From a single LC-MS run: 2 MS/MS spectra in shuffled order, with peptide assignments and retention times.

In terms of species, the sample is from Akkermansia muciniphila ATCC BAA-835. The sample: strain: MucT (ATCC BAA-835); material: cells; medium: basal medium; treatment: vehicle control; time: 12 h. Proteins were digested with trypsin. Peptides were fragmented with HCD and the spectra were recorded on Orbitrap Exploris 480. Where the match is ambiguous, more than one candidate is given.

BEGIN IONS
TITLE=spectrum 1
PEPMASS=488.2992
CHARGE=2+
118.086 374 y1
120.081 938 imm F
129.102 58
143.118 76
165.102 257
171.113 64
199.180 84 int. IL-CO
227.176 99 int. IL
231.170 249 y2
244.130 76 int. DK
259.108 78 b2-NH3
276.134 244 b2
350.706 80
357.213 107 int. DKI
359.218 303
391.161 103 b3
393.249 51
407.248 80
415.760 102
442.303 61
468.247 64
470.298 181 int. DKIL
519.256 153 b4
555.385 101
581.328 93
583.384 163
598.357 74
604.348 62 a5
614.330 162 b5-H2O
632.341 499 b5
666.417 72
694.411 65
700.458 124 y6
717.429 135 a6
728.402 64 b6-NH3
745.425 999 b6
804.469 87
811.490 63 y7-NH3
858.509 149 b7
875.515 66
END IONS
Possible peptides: {"FQDKILIV": "confident"}
tR = 32.3 min

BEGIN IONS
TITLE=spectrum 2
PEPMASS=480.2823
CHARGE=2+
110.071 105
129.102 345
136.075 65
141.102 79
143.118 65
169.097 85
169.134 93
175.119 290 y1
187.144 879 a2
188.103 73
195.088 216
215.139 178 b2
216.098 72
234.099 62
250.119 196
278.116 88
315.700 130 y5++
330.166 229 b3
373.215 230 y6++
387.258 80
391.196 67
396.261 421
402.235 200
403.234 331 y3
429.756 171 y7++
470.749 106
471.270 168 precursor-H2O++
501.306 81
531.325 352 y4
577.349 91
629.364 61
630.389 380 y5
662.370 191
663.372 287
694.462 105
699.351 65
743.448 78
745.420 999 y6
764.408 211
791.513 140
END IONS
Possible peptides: {"TLDVKLDR": "confident"}
tR = 16.5 min